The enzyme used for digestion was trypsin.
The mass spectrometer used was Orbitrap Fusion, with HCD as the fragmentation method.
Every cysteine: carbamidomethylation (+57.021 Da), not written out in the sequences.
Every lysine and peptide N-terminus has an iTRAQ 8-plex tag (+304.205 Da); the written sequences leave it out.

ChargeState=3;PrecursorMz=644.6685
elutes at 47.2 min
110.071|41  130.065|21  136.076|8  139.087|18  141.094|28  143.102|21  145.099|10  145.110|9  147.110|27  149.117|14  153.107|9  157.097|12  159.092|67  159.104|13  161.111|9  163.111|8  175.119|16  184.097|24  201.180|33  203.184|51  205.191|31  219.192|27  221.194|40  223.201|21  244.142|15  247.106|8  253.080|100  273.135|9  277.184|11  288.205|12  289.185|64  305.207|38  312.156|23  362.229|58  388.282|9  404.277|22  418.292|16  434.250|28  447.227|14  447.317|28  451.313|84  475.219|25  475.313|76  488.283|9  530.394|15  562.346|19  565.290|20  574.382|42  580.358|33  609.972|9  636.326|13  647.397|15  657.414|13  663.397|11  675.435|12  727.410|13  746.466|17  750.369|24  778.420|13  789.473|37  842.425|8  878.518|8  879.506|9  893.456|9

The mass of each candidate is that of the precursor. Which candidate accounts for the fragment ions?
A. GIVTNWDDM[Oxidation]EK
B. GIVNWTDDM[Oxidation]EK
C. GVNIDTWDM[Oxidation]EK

A, sequence GIVTNWDDM[Oxidation]EK. Matched b and y ions per candidate: 9 for A, 7 for B and 6 for C.

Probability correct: 0.98
Annotation: 451.31 [y1] | 475.31 [b2] | 159.09 [Imm-W] | 362.23 [b1] | 574.38 [b3] | 789.47 [b5] | 580.36 [y2] | 447.32 [a2] | 562.35 [y2-H2O] | 778.42 [y4-CH4SO] | 727.41 [y3] | 657.41 [b4-H2O] | 675.44 [b4] | 663.40 [y3-CH4SO] | 842.43 [y4]